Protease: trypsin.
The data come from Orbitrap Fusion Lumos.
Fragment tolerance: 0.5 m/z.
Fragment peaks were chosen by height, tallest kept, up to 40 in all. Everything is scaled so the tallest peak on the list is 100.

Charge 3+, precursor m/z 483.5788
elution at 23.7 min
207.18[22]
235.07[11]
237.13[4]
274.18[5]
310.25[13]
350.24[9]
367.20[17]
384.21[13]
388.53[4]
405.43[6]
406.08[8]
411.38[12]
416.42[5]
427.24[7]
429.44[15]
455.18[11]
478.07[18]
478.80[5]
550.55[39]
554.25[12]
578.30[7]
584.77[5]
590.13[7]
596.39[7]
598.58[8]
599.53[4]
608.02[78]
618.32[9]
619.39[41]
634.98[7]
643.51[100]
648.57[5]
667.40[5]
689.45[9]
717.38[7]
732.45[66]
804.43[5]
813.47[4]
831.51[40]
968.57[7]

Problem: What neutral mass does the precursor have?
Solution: 1447.715 Da, calculated as (m/z − 1.00728) × 3.

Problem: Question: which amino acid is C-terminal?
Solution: R (arginine).

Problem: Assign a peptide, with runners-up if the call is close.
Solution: {"YADMHVIHAHVR": "almost certain"}

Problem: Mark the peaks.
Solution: 207.18 [a2], 235.07 [b2], 274.18 [y2], 350.24 [b3 or b6-H2O^2+], 367.20 [y6^2+ or y9^3+], 411.38 [y3], 416.42 [y7^2+], 429.44 [y11^3+], 550.55 [y9^2+], 608.02 [y10^2+], 618.32 [b5], 619.39 [y5], 643.51 [y11^2+], 717.38 [b6], 732.45 [y6], 831.51 [y7], 968.57 [y8]

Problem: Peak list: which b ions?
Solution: b2, b5 and b6.